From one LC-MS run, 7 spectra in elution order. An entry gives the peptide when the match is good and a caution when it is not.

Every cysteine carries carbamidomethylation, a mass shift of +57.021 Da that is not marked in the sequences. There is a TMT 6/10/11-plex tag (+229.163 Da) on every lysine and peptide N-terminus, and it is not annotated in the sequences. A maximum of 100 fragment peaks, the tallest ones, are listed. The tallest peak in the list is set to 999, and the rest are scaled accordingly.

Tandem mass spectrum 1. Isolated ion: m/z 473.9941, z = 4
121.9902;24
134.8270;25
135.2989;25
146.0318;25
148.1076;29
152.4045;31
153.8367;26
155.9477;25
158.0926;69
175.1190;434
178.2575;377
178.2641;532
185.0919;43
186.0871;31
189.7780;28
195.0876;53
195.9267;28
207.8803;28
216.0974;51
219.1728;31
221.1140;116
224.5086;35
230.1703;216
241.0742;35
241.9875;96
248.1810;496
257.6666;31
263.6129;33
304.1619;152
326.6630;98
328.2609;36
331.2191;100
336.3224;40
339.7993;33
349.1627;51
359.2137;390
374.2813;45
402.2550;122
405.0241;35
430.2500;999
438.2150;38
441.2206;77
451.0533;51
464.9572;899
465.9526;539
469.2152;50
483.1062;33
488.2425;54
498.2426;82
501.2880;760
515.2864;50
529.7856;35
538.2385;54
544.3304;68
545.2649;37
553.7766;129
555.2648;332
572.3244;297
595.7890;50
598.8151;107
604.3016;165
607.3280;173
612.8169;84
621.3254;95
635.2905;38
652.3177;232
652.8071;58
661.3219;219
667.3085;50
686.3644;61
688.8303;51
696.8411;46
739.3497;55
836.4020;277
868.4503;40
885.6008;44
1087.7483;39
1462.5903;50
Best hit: EAAANTNRPSPGGHER
Probability correct: 99%
Modified residues: only the fixed ones | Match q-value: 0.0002
What each peak is: 175.1190 y1, 304.1619 y2, 441.2206 y3, 221.1140 y3++, 498.2426 y4, 555.2648 y5, 652.3177 y6, 326.6630 y6++, 739.3497 y7, 836.4020 y8, 553.7766 y10++, 604.3016 y11++, 661.3219 y12++, 696.8411 y13++, 359.2137 b1, 430.2500 b2, 501.2880 b3, 572.3244 b4, 686.3644 b5, 621.3254 b10++, 158.0926 y1-NH3, 538.2385 y5-NH3, 635.2905 y6-NH3, 488.2425 y9-NH3++, 545.2649 y10-NH3++, 595.7890 y11-NH3++, 652.8071 y12-NH3++, 612.8169 b10-NH3++, 331.2191 a1, 402.2550 a2, 544.3304 a4, 185.0919 internal PS, 186.0871 internal AN, 195.0876 internal GH, 216.0974 internal NT, 349.1627 internal PGGH, 230.1703 tag ion

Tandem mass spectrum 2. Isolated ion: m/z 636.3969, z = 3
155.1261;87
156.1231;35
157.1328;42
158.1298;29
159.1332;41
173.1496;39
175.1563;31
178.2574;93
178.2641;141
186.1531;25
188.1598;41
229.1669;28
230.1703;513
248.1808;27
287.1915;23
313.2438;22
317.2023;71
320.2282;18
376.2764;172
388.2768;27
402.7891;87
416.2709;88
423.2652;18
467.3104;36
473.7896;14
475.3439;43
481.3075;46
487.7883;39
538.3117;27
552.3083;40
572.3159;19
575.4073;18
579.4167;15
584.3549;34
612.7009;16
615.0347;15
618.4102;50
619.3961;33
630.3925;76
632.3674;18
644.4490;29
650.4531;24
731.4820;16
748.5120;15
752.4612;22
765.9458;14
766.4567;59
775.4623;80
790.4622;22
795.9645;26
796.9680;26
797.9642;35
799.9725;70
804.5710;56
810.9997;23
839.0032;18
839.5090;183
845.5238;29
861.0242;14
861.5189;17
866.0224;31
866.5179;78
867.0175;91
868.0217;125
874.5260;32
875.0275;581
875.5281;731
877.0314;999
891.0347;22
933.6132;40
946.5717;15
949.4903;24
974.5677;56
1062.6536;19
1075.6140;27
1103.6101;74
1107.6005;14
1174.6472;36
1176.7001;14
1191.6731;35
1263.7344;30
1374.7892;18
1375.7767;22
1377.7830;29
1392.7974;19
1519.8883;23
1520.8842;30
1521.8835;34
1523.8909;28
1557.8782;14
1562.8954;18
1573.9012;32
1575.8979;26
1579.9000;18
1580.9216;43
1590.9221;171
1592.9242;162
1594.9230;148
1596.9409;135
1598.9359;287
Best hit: GKSNEEAKK
Probability correct: 90%
Modified residues: only the fixed ones | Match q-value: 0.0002
What each peak is: 376.2764 y1, 804.5710 y3, 402.7891 y3++, 933.6132 y4, 467.3104 y4++, 1062.6536 y5, 1176.7001 y6, 1263.7344 y7, 632.3674 y7++, 810.9997 y8++, 287.1915 b1, 644.4490 b2, 731.4820 b3, 845.5238 b4, 423.2652 b4++, 974.5677 b5, 487.7883 b5++, 1103.6101 b6, 552.3083 b6++, 1174.6472 b7, 766.4567 b8++, 946.5717 a5, 1075.6140 a6, 630.3925 precursor-H2O+++, 230.1703 tag ion

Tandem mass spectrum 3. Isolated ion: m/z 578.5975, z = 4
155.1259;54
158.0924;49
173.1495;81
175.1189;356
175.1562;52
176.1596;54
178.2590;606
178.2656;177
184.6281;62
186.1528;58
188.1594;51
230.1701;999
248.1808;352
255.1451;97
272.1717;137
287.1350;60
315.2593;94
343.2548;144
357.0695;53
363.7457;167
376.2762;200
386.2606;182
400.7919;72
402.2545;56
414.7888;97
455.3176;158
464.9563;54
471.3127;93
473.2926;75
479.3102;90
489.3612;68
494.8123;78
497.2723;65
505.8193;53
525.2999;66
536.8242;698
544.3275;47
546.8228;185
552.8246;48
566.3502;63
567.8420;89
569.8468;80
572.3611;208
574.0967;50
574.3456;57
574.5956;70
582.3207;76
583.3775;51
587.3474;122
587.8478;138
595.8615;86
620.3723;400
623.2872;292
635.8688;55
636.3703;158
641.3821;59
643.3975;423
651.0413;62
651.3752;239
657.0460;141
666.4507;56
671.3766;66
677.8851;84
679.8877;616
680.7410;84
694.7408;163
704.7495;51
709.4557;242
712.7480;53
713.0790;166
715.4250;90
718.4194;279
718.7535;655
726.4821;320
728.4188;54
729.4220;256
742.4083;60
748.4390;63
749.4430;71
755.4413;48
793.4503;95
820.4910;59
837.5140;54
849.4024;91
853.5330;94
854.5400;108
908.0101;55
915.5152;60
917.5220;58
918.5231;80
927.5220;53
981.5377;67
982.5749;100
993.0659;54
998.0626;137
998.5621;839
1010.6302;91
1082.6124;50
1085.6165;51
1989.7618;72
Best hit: IQKEDTQGVQPKPR
Probability correct: 99%
Modified residues: only the fixed ones | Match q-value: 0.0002
What each peak is: 175.1189 y1, 272.1717 y2, 726.4821 y4, 363.7457 y4++, 854.5400 y5, 1010.6302 y7, 505.8193 y7++, 569.8468 y8++, 620.3723 y9++, 677.8851 y10++, 742.4083 y11++, 657.0460 y13+++, 343.2548 b1, 471.3127 b2, 414.7888 b3++, 479.3102 b4++, 536.8242 b5++, 587.3474 b6++, 651.3752 b7++, 679.8877 b8++, 729.4220 b9++, 793.4503 b10++, 680.7410 b12+++, 158.0924 y1-NH3, 255.1451 y2-NH3, 709.4557 y4-NH3, 837.5140 y5-NH3, 671.3766 b8-NH3++, 315.2593 a1, 574.0967 precursor-H2O++++, 574.3456 precursor-NH3++++, 287.1350 internal TQG, 583.3775 internal QPK, 230.1701 tag ion, 574.5956 precursor-NH3++++ M+1, 587.8478 b6++ M+1

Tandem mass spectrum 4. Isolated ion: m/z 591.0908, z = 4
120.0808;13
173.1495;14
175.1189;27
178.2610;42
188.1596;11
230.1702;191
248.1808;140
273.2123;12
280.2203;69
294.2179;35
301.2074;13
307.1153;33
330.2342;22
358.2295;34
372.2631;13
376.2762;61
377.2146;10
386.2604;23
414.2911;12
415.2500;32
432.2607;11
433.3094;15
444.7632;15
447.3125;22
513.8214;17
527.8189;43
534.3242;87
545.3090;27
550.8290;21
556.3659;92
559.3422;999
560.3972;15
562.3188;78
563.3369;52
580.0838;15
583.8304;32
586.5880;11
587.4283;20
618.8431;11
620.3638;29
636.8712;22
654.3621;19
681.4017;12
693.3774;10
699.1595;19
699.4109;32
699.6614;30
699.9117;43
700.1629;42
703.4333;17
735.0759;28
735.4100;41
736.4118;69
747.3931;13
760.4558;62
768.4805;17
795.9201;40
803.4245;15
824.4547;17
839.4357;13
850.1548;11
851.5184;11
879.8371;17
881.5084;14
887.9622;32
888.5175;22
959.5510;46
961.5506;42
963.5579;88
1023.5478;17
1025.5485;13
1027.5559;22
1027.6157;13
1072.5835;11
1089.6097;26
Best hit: KPSPGEAFPEKETTR
Probability correct: 90%
Modified residues: only the fixed ones | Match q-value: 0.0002
What each peak is: 175.1189 y1, 377.2146 y3, 432.2607 y5++, 1089.6097 y7, 545.3090 y7++, 618.8431 y8++, 654.3621 y9++, 747.3931 y11++, 795.9201 y12++, 839.4357 y13++, 887.9622 y14++, 587.4283 b1, 294.2179 b1++, 386.2604 b3++, 527.8189 b6++, 563.3369 b7++, 636.8712 b8++, 1072.5835 y7-NH3, 586.5880 precursor-H2O++++, 120.0808 immonium F, 230.1702 tag ion

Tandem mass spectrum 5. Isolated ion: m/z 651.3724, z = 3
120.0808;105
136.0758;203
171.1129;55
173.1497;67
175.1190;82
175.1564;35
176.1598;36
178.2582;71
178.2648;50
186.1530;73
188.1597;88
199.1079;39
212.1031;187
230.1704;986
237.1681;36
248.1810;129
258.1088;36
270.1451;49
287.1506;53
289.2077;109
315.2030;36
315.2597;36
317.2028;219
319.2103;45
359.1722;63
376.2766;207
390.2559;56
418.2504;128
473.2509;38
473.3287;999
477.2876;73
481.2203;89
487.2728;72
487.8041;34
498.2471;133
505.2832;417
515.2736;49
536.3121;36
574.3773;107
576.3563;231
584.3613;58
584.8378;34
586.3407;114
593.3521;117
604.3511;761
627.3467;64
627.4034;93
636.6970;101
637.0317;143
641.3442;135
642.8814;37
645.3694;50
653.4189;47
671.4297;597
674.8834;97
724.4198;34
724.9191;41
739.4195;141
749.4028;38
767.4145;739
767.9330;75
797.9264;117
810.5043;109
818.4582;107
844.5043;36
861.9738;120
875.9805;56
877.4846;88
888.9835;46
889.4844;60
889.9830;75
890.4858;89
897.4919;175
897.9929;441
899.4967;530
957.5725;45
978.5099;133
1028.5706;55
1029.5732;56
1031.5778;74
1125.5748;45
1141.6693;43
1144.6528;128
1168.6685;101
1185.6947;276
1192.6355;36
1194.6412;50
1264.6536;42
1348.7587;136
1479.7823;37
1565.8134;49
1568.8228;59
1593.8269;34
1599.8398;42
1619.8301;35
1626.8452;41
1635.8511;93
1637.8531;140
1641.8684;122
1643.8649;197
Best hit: STSVYPNFRPTPK
Probability correct: 99%
Modified residues: only the fixed ones | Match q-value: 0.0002
What each peak is: 376.2766 y1, 473.3287 y2, 237.1681 y2++, 574.3773 y3, 671.4297 y4, 487.8041 y6++, 1185.6947 y8, 593.3521 y8++, 1348.7587 y9, 674.8834 y9++, 724.4198 y10++, 767.9330 y11++, 818.4582 y12++, 317.2028 b1, 418.2504 b2, 505.2832 b3, 604.3511 b4, 767.4145 b5, 978.5099 b7, 1125.5748 b8, 641.3442 b9++, 1479.7823 b11, 653.4189 y4-H2O, 810.5043 y5-NH3, 957.5725 y6-NH3, 536.3121 y7-NH3++, 1168.6685 y8-NH3, 584.8378 y8-NH3++, 487.2728 b3-H2O, 586.3407 b4-H2O, 749.4028 b5-H2O, 1264.6536 b9-NH3, 289.2077 a1, 390.2559 a2, 477.2876 a3, 576.3563 a4, 739.4195 a5, 645.3694 precursor-H2O+++, 171.1129 internal PT-CO, 199.1079 internal PT, 212.1031 internal PN, 359.1722 internal PNF, 515.2736 internal PNFR, 120.0808 immonium F, 136.0758 immonium Y, 230.1704 tag ion, 724.9191 y10++ M+1

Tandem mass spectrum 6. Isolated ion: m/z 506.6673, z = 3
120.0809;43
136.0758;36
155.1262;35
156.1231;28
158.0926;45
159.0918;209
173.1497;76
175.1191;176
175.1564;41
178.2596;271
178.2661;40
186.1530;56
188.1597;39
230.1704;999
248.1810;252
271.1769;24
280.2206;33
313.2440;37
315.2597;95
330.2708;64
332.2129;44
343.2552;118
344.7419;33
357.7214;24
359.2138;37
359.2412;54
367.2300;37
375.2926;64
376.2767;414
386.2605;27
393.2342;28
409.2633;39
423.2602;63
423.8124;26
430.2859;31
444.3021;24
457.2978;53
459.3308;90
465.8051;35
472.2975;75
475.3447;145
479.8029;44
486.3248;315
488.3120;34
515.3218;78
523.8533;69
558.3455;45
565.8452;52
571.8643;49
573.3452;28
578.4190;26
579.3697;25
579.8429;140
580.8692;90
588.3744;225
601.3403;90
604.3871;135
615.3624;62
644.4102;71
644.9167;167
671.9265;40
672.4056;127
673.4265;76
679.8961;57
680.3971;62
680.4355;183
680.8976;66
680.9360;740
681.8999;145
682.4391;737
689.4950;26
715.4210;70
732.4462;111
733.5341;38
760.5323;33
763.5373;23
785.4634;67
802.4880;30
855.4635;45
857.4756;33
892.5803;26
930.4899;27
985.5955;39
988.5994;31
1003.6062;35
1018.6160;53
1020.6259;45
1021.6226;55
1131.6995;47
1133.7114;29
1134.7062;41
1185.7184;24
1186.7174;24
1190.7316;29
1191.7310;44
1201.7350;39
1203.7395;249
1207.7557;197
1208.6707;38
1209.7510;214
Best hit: IEEALKK
Probability correct: 80%
What each peak is: 376.2767 y1, 733.5341 y2, 423.8124 y3++, 459.3308 y4++, 523.8533 y5++, 588.3744 y6++, 343.2552 b1, 472.2975 b2, 601.3403 b3, 785.4634 b5, 571.8643 b6++, 579.3697 y6-H2O++, 315.2597 a1, 444.3021 a2, 573.3452 a3, 230.1704 tag ion

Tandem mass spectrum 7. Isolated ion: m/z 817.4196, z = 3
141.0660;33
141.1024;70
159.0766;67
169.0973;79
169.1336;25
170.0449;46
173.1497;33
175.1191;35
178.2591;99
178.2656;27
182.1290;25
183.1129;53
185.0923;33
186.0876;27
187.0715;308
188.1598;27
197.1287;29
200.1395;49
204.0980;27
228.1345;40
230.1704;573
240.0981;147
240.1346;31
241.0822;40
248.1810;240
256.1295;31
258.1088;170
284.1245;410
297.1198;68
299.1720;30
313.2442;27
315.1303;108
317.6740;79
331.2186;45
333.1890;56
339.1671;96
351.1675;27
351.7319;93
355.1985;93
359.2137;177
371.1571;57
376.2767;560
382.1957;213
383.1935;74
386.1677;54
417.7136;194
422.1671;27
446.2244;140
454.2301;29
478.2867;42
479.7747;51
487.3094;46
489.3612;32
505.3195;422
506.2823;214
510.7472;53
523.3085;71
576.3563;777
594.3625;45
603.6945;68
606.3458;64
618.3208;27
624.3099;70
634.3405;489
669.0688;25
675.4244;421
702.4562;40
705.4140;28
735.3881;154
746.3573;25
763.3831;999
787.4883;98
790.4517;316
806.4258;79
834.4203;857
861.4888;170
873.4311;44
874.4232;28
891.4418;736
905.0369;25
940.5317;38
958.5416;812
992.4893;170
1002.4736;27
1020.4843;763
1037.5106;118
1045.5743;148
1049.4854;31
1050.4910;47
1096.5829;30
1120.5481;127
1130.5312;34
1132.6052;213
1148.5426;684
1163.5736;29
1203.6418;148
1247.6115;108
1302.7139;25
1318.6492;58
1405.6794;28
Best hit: EFQEAGEQVASSPADVAEK
Probability correct: 99%
Modified residues: only the fixed ones | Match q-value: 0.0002
What each peak is: 376.2767 y1, 505.3195 y2, 576.3563 y3, 675.4244 y4, 790.4517 y5, 861.4888 y6, 958.5416 y7, 479.7747 y7++, 1045.5743 y8, 1132.6052 y9, 1203.6418 y10, 1302.7139 y11, 359.2137 b1, 506.2823 b2, 634.3405 b3, 763.3831 b4, 834.4203 b5, 891.4418 b6, 1020.4843 b7, 1148.5426 b8, 1247.6115 b9, 1318.6492 b10, 1405.6794 b11, 487.3094 y2-H2O, 940.5317 y7-H2O, 1037.5106 y18-H2O++, 746.3573 b4-NH3, 873.4311 b6-H2O, 874.4232 b6-NH3, 1002.4736 b7-H2O, 1130.5312 b8-H2O, 331.2186 a1, 478.2867 a2, 606.3458 a3, 735.3881 a4, 806.4258 a5, 992.4893 a7, 1120.5481 a8, 141.0660 internal AS-H2O, 141.1024 internal PA-CO, 159.0766 internal AS, 169.0973 internal PA, 185.0923 internal SP, 187.0715 internal GE, 200.1395 internal QV-CO, 228.1345 internal QV, 240.0981 internal QE-H2O, 256.1295 internal SPA, 258.1088 internal QE, 284.1245 internal PAD, 297.1198 internal GEQ-H2O, 299.1720 internal QVA, 315.1303 internal GEQ, 371.1571 internal SPAD, 383.1935 internal PADV, 386.1677 internal QEAG, 454.2301 internal PADVA, 230.1704 tag ion

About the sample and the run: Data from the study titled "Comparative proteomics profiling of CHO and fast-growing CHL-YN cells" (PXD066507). Species: Cricetulus griseus. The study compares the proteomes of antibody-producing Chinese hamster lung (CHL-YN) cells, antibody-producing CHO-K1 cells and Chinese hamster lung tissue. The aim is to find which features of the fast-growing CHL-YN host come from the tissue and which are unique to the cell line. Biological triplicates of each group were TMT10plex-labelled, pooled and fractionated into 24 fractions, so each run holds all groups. Conditions of this sample: tmt channels: CHO-K1-IgG cells, CHL-YN-IgG cells, lung tissue (triplicates); fraction: 12. Proteolytic enzyme: trypsin. Fragmentation was carried out by HCD, with Orbitrap Fusion Lumos as the instrument.